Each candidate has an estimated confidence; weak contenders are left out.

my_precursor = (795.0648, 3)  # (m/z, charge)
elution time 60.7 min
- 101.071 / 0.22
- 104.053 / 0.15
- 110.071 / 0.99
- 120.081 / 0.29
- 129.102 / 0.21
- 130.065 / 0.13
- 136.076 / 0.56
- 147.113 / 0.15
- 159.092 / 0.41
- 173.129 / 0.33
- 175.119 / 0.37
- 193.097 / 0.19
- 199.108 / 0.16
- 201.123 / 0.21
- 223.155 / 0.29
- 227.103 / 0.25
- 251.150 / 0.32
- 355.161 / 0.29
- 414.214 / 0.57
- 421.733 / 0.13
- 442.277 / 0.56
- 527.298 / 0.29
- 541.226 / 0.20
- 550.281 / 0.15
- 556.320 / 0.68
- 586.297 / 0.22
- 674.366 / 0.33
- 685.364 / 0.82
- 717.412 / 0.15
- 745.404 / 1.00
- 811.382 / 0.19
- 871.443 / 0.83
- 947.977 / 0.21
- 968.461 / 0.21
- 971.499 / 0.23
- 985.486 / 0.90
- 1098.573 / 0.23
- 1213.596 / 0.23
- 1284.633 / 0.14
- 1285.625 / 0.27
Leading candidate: YLHLFAPEQADLNWENPAVR
Certainty: very strong, 99%
Molecular formula: C110H159N29O31; Monoisotopic mass: 2382.1757 Da; Precursor mass error: -1.3 ppm; Neutral mass: 2382.173 Da; Specificity: one end was not made by the enzyme; Order not fixed by the main ion series: Y1-H3, P17-V19
Peak assignments:
mz,ion
101.071,Q immonium
110.071,H immonium
120.081,F immonium
136.076,Y immonium
159.092,W immonium
175.119,y1+
199.108,internal-PE-CO
223.155,internal-LH-CO
227.103,internal-PE
251.150,internal-LH
355.161,internal-PEQ
414.214,b3+
421.733,b7++
442.277,y4+
527.298,b4+
541.226,internal-PEQAD
550.281,b9++
556.320,y5+
674.366,b5+
685.364,y6+
717.412,a6+
745.404,b6+
811.382,y14-NH3++
871.443,y7+
968.461,y8-NH3+
971.499,b8+
985.486,y8+
1098.573,y9+
1213.596,y10+
1284.633,y11+
1285.625,b11+

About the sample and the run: The proteins were cleaved with trypsin. Note that fragmentation was by HCD.